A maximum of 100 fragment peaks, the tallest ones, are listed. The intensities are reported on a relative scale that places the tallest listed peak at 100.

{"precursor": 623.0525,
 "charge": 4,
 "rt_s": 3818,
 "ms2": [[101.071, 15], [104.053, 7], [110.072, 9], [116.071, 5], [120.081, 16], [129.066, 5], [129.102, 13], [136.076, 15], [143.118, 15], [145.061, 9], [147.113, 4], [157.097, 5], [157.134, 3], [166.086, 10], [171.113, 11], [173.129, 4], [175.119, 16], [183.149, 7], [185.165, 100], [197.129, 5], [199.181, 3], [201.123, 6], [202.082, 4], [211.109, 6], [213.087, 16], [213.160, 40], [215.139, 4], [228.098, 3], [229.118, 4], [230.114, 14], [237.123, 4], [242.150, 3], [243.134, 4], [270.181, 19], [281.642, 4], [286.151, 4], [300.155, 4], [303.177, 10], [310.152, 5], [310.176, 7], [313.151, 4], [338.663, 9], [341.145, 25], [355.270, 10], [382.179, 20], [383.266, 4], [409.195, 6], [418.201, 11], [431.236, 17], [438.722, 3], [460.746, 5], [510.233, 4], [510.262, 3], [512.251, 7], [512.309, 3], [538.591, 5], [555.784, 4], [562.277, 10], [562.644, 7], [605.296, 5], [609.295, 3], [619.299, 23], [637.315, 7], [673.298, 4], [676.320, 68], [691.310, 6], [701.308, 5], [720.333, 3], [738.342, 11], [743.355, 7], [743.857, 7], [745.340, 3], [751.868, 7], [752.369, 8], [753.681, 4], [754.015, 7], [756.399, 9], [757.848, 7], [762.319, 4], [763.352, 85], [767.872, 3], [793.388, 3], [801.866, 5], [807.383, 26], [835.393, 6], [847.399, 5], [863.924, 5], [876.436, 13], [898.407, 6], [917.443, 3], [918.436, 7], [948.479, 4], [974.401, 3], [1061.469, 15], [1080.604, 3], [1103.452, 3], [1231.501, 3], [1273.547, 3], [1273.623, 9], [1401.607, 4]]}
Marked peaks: 185.165 a2 | 763.352 y7 | 676.320 y6 | 213.160 b2 | 807.383 b14^2 | 341.145 internal-PDQ | 619.299 y5 | 382.179 y7^2 | 270.181 b3 | 431.236 y3 | 175.119 y1 | 120.081 imm F | 213.087 internal-PD | 101.071 imm Q | 143.118 internal-GL-28 | 136.076 imm Y | 876.436 y8 | 129.102 internal-VG-28 | 171.113 internal-GL | 355.270 a4 | 303.177 y2 | 562.277 y4 | 1273.623 b11 | 110.072 imm H | 145.061 internal-SG | 338.663 y6^2 | 743.857 b13^2 isotope | 637.315 b11^2 | 743.355 b13^2 | 104.053 imm M | 201.123 internal-LS | 863.924 b15^2 | 310.152 y5^2 | 157.097 internal-VG | 300.155 internal-GLE | 202.082 internal-SGG | 286.151 y2-17 | 383.266 b4 | 215.139 internal-LE-28 | 243.134 internal-LE | 555.784 b10^2 | 281.642 y4^2 | 173.129 internal-LS-28 | 512.309 b5 | 242.150 internal-QL | 745.340 y7-18 | 438.722 y8^2
What it could be:
1) LVGLEGFEHQYPDQLSGGMQQR: secure, 99%
Calculated mass: 2488.1805 Da
Precursor error: +0.2 ppm
Explained intensity: 71%
Bonds covered: 15 of 21
Organism: Bacillus subtilis
Precursor neutral mass: 2488.181 Da

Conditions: This sample is of Bacillus subtilis subsp. subtilis str. 168 origin. Cleaved with trypsin. MS instrument: Q Exactive HF.